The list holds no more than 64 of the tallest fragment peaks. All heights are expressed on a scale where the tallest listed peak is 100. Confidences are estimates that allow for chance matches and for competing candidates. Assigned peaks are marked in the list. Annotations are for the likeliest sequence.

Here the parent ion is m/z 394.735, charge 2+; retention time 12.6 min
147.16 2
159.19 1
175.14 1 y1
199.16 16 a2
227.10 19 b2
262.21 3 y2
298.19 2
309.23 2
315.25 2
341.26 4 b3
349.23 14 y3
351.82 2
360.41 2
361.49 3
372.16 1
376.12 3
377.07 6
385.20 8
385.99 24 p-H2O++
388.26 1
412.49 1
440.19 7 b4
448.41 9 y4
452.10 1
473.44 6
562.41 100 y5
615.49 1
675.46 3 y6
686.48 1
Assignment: IINVSSR [0.99]
Mods: none; Theoretical neutral mass: 787.4552 Da; Intensity explained: 82%

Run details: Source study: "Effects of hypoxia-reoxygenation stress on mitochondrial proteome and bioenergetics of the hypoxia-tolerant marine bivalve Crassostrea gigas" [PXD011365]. organism=Magallana gigas. The sample: material: gill mitochondria. The enzyme used for digestion was trypsin. Fragmentation technique: CID. Fragments were measured at unit resolution, so match them within 0.5 m/z.